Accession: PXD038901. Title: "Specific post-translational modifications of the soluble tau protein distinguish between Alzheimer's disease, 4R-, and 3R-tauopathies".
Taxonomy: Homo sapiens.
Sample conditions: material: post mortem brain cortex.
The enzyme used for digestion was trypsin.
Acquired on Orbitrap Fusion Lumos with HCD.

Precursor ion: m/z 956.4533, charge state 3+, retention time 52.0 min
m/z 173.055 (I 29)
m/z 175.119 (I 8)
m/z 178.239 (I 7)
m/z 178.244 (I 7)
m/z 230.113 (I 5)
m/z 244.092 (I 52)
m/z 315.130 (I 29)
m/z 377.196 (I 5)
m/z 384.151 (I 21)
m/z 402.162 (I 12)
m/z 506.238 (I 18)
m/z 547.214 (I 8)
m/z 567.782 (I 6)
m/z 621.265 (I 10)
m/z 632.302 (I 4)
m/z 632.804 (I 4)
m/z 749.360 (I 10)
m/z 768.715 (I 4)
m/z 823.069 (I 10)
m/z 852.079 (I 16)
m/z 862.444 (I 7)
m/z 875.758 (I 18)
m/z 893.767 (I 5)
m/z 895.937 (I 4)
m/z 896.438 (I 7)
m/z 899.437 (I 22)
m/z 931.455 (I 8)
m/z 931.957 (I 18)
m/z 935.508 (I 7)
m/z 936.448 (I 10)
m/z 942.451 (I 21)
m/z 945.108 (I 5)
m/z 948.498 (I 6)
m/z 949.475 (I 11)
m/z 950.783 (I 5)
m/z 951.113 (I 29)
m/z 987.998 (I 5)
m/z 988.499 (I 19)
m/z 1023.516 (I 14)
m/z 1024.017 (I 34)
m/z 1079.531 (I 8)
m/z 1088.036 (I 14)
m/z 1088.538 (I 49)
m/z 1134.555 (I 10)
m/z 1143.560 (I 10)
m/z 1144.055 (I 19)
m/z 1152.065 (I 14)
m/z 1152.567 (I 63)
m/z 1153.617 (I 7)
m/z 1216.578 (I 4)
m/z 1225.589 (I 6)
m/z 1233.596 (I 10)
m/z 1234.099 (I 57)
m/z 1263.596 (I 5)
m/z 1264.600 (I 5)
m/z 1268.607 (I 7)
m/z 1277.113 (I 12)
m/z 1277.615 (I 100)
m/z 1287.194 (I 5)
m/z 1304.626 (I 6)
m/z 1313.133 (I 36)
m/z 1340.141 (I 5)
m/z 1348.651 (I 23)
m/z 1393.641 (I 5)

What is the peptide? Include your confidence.
[Carbamyl]-EAASYQEALARLEEEGQSLKDEMAR - 0.90

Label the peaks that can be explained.
173.06 (b1), 175.12 (y1), 230.11 (int. AAS), 244.09 (b2), 315.13 (b3), 377.20 (y3), 384.15 (b4-H2O), 402.16 (b4), 506.24 (y4), 547.21 (b5-H2O), 567.78 (y10 2+), 621.27 (y5), 632.30 (y11 2+), 632.80 (y11 2+ 13C), 749.36 (y6), 862.44 (y7), 895.94 (y15 2+), 896.44 (y15 2+ 13C), 931.46 (y16 2+), 931.96 (y16 2+ 13C), 949.48 (y8), 950.78 (precursor-NH3 3+), 988.00 (y17 2+), 1023.52 (y18 2+), 1079.53 (y19-NH3 2+), 1088.04 (y19 2+), 1134.56 (y10), 1143.56 (y20-NH3 2+), 1144.06 (y20-NH3 2+ 13C), 1152.07 (y20 2+), 1263.60 (y11), 1264.60 (y11 13C), 1268.61 (y22-NH3 2+), 1277.11 (y22 2+)

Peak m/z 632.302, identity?
mz=632.302; ion=y11 2+; description=the last 11 residues (EGQSLKDEMAR), charge 2+